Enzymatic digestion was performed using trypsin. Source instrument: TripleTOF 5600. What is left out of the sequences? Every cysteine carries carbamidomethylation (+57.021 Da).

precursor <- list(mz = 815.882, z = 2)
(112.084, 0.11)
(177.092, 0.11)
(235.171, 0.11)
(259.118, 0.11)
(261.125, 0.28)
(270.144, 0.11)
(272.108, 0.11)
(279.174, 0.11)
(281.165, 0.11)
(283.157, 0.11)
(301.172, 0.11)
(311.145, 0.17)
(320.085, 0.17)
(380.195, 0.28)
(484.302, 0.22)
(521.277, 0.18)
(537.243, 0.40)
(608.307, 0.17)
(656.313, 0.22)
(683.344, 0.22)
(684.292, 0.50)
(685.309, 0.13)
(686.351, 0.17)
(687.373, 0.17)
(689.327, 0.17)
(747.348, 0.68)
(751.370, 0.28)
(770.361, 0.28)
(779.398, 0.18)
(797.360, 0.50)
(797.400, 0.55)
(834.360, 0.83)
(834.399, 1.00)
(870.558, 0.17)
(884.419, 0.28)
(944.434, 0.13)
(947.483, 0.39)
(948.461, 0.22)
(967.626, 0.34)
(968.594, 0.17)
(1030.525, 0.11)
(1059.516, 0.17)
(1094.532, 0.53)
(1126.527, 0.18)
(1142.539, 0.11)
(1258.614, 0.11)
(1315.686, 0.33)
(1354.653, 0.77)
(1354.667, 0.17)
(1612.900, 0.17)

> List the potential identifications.
[Acetyl]-SFPYFISPEQAM[Oxidation]R
Reliability: secure, 99%

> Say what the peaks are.
834.360: y7; 1354.653: y11; 747.348: y6; 797.400: b6; 1094.532: y9; 684.292: b5; 537.243: b4; 947.483: y8; 261.125: internal PY; 751.370: y12^2+; 884.419: b7; 656.313: a5; 683.344: y6-CH4SO; 521.277: internal PYFI; 779.398: b6-H2O; 311.145: internal YF; 608.307: internal PYFIS; 1030.525: y9-CH4SO

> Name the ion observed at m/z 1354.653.
At m/z 1354.653 the ion is y11, which denotes the last 11 residues (PYFISPEQAMR), charge 1+.

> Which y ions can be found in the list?
y6, y7, y8, y9, y11 and y12.